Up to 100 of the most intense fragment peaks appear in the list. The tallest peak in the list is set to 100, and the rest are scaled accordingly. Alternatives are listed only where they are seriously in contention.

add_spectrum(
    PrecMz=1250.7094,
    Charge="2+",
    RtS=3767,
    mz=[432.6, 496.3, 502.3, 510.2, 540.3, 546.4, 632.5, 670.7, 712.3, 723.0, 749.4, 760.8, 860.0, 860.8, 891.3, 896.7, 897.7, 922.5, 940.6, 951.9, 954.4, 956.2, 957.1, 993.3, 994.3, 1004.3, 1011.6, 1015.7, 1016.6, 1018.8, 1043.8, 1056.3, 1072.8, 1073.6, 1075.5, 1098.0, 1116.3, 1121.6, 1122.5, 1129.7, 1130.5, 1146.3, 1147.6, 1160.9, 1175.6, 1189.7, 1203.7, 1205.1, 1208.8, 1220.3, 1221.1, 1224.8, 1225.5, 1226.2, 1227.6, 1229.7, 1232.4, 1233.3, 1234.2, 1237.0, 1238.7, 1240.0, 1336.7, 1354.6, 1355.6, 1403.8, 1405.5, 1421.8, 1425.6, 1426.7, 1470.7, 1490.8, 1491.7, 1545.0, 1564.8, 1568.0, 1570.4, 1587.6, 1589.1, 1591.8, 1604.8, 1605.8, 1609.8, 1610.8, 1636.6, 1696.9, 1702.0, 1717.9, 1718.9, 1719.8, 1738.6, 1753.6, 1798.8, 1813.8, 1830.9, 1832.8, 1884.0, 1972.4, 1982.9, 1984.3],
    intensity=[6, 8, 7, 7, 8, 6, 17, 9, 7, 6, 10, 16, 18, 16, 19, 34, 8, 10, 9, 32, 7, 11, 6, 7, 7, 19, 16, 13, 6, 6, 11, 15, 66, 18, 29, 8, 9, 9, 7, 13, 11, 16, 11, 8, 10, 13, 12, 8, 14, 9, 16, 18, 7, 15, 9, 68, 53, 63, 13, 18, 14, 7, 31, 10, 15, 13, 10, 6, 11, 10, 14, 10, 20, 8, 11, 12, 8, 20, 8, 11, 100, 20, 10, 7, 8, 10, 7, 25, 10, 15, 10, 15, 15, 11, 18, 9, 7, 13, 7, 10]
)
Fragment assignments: 502.3 y4-NH3 | 632.5 y5 | 891.3 y8 | 896.7 b8 | 897.7 b8 iso1 | 951.9 y18++ | 1004.3 y9 | 1072.8 y20++ | 1075.5 y10 | 1225.5 b11 | 1336.7 b12-H2O | 1354.6 b12 | 1403.8 y13 | 1425.6 b13 | 1426.7 b13 iso1 | 1490.8 y14 | 1591.8 b15-H2O | 1604.8 y15 | 1605.8 y15 iso1 | 1609.8 b15 | 1610.8 b15 iso1 | 1696.9 b16 | 1717.9 y16 | 1718.9 y16 iso1 | 1830.9 y17 | 1884.0 y18-H2O
Candidates:
1. LKDLEALLNSKEAALSTALSEKR (confidence 99%)
Precursor mass error: +5.4 ppm
Cleavages seen: 14 of 22
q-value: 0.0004
Species: Homo sapiens
Observed mass: 2499.404 Da

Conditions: The sample derives from Homo sapiens. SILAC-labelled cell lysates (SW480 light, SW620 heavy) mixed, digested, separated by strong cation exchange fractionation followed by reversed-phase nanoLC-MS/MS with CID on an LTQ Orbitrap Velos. Recorded for this sample: material: cultured cells; health: colorectal cancer; mixed cell lines: SW480 (non-metastatic) and SW620 (metastatic). enzyme=trypsin. The instrument in this experiment was LTQ Orbitrap Velos. Low-resolution MS/MS; allow 0.5 m/z on fragment masses.